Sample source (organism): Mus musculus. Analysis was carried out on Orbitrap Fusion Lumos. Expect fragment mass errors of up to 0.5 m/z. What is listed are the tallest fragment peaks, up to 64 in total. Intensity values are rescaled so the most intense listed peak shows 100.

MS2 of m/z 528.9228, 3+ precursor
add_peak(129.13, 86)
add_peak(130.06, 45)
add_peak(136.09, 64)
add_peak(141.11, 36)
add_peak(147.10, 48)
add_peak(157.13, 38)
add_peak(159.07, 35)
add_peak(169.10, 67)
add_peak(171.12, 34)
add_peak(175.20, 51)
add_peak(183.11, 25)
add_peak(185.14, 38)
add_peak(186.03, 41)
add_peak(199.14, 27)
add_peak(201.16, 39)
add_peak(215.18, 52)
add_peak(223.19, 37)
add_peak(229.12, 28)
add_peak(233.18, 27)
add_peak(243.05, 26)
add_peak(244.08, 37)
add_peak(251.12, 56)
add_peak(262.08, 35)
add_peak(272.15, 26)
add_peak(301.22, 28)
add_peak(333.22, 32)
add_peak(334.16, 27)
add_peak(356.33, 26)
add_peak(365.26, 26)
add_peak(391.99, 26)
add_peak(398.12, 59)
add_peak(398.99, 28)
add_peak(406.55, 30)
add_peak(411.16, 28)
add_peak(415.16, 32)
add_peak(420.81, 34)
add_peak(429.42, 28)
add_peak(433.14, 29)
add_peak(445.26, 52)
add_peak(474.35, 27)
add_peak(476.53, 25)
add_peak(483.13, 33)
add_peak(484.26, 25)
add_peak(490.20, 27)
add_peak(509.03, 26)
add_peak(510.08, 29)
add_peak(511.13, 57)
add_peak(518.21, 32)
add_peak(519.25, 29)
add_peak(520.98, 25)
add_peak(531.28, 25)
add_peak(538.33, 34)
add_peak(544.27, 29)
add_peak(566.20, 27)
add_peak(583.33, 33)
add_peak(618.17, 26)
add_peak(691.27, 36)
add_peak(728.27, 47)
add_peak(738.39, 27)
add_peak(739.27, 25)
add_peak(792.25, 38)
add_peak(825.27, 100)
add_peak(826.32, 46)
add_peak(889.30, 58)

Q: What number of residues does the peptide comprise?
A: It contains 14 residues.

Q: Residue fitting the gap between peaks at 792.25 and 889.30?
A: Gap 97.05: proline (P), residue mass 97.05.

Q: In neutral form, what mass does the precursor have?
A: 1583.747 Da [(m/z − 1.00728) × 3].

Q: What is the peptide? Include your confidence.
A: GQM[+15.9949]LHIPTM[+15.9949]ENGPK (99%)

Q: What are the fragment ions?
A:
- y1, 147.10
- b2, 186.03
- y2, 244.08
- y3, 301.22
- y4, 415.16
- y8(2+), 445.26
- y13(3+), 510.08
- y5, 544.27
- b5-17, 566.20
- b5, 583.33
- y6, 691.27
- y7, 792.25
- y8, 889.30

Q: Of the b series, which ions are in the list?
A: b2 and b5.